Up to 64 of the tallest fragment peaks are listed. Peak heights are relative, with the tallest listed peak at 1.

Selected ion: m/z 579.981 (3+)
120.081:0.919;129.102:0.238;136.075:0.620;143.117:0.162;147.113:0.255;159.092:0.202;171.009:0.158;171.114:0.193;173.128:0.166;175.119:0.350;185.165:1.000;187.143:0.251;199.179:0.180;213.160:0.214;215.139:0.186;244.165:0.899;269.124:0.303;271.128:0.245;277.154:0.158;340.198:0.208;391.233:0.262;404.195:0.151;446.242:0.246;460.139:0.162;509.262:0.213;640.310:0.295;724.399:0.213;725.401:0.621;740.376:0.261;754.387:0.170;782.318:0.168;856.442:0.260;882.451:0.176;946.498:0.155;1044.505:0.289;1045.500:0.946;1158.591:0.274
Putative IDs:
* VLPGNVIYELVHNDR (0.99)
Modifications: none | Calculated monoisotopic mass: 1736.9210 Da | Neutral mass: 1736.921 Da
Ion assignments: a2+ at 185.165, y8+ at 1045.500, imm(Y) at 136.075, y1+ at 175.119, internal PGN at 269.124, y5+ at 640.310, y9+ at 1158.591, y4++ at 271.128, b2+ at 213.160, y13+++ at 509.262, y7+ at 882.451, y13-H2O++ at 754.387, y3+ at 404.195

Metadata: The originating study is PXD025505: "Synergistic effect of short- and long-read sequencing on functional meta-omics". Recorded for this sample: organism: human gut metagenome; material: feces; clinical group: healthy; extract: protein fraction from sequential DNA/RNA/protein extraction, in-gel tryptic digest. Proteolysis was carried out with trypsin. The experiment used Q Exactive HF as its mass spectrometer.